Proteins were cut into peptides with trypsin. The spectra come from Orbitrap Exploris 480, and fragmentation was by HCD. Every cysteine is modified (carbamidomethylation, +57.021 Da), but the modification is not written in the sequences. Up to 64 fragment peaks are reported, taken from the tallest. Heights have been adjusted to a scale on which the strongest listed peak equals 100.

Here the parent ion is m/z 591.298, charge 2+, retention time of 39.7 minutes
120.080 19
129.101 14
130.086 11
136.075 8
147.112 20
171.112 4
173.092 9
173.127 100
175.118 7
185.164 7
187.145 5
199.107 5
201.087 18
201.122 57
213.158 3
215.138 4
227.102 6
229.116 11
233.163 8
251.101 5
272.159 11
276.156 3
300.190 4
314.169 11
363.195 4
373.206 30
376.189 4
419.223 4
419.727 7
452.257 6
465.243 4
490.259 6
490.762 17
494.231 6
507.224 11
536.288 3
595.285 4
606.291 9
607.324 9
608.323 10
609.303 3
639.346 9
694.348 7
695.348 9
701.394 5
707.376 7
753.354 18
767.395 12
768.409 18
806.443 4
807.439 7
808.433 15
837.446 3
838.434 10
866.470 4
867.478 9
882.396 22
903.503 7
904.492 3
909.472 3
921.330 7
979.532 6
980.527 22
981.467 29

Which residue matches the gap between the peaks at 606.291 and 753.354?
The spacing of 147.063 matches phenylalanine (F), whose residue mass is 147.068.

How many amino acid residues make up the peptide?
Residue count: 10.

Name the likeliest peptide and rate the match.
- SIVEFVCAEK (confidence 99%)

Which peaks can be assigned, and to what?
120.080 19 immonium F
129.101 14 y1-H2O
130.086 11 y1-NH3
136.075 8 ?
147.112 20 y1
171.112 4 ?
173.092 9 internal-AE-CO
173.127 100 a2
175.118 7 ?
185.164 7 internal-IV-CO
187.145 5 ?
199.107 5 ?
201.087 18 internal-AE
201.122 57 b2
213.158 3 internal-IV
215.138 4 ?
227.102 6 ?
229.116 11 internal-VE
233.163 8 ?
251.101 5 ?
272.159 11 ?
276.156 3 y2
300.190 4 b3
314.169 11 ?
363.195 4 ?
373.206 30 ?
376.189 4 ?
419.223 4 ?
419.727 7 ?
452.257 6 ?
465.243 4 ?
490.259 6 ?
490.762 17 ?
494.231 6 ?
507.224 11 y4
536.288 3 ?
595.285 4 ?
606.291 9 y5
607.324 9 ?
608.323 10 ?
609.303 3 ?
639.346 9 ?
694.348 7 ?
695.348 9 ?
701.394 5 ?
707.376 7 ?
753.354 18 y6
767.395 12 ?
768.409 18 ?
806.443 4 ?
807.439 7 ?
808.433 15 ?
837.446 3 ?
838.434 10 ?
866.470 4 ?
867.478 9 ?
882.396 22 y7
903.503 7 ?
904.492 3 ?
909.472 3 ?
921.330 7 ?
979.532 6 ?
980.527 22 ?
981.467 29 y8